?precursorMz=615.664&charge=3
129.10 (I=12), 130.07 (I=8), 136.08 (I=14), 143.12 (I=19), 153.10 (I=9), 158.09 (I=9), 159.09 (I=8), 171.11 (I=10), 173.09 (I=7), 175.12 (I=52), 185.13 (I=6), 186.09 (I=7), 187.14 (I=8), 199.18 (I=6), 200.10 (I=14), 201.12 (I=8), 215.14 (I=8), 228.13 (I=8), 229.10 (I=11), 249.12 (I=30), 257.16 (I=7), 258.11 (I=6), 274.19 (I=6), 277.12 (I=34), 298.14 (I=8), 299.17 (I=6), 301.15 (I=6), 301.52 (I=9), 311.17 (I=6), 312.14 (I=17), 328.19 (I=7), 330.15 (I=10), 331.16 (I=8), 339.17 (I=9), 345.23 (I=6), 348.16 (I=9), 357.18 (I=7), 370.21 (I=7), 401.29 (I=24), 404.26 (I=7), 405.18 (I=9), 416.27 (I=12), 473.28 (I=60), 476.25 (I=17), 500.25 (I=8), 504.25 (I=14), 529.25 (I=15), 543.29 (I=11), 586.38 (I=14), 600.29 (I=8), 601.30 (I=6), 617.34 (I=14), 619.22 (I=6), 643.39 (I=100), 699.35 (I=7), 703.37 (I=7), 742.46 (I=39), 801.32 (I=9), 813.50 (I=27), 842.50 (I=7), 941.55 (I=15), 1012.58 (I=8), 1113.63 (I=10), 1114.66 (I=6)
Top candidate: FEAGVPMTAQAVGLGAAVR
Probability correct: 99%
Chemical formula: C81H133N23O24S | Calculated mass: 1843.9615 Da | Cleavages seen: 15 of 18 | Precursor neutral mass: 1843.970 Da | Residues whose order the peaks leave open: F1-E2, T8-A9, G13-L14
Matched peaks: 143.12 [int(AV-CO)] | 158.09 [y1-NH3] | 171.11 [int(AV)] | 173.09 [int(TA)] | 175.12 [y1] | 200.10 [int(AQ)] | 228.13 [int(AGV)] | 249.12 [a2] | 257.16 [y2-NH3] | 258.11 [int(EAG)] | 274.19 [y2] | 277.12 [b2] | 299.17 [int(QAV)] | 301.15 [int(TAQ)] | 330.15 [b3-H2O] | 345.23 [y3] | 348.16 [b3] | 357.18 [int(EAGV)] | 370.21 [int(AQAV)] | 405.18 [b4] | 416.27 [y4] | 473.28 [y5] | 476.25 [a5] | 504.25 [b5] | 529.25 [int(PMTAQ)] | 600.29 [int(PMTAQA)] | 601.30 [b6] | 643.39 [y7] | 742.46 [y8] | 813.50 [y9] | 941.55 [y10] | 1113.63 [y12]

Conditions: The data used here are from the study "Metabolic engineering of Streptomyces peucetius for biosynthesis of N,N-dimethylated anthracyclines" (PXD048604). Biological source: Streptomyces peucetius subsp. caesius. Proteolysis: trypsin. Acquired on Q Exactive HF with HCD.